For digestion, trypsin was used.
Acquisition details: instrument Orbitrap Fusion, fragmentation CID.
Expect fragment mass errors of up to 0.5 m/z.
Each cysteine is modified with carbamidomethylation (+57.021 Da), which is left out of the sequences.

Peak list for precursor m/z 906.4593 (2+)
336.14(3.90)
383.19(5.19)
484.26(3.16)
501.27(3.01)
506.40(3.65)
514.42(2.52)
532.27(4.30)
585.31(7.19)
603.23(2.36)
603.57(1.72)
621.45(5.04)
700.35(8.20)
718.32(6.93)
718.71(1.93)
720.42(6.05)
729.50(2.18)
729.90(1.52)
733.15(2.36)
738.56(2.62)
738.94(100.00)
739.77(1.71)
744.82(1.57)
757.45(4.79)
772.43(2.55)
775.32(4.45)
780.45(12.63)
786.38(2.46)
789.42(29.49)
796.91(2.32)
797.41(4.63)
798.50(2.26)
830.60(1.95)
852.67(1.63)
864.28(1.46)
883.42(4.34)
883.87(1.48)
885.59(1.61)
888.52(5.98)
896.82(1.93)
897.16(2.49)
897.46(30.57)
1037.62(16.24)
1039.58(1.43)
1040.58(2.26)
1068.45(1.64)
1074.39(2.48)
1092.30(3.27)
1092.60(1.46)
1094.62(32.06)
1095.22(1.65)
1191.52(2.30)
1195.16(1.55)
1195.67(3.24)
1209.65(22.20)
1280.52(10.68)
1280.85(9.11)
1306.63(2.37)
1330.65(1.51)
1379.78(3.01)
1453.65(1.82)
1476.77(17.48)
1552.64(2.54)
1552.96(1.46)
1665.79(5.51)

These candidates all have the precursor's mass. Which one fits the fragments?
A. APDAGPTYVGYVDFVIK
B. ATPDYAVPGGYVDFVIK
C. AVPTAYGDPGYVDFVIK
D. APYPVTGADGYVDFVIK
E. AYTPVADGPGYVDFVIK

Candidate E.

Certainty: 99%
Annotated peaks: {"336.14": "b3+", "506.40": "y4+", "532.27": "b5+", "585.31": "b6-H2O+", "603.23": "b6+", "621.45": "y5+", "700.35": "b7-H2O+", "718.32": "b7+", "720.42": "y6+", "738.94": "y14++", "757.45": "b8-H2O+", "775.32": "b8+", "780.45": "y15-H2O++", "789.42": "y15++", "883.42": "y7+", "897.46": "precursor-H2O++", "1037.62": "y9+", "1074.39": "b11-H2O+", "1094.62": "y10+", "1191.52": "b12+", "1209.65": "y11+", "1280.52": "y12+", "1306.63": "b13+", "1379.78": "y13+", "1453.65": "b14+", "1476.77": "y14+", "1552.64": "b15+", "1665.79": "b16+"}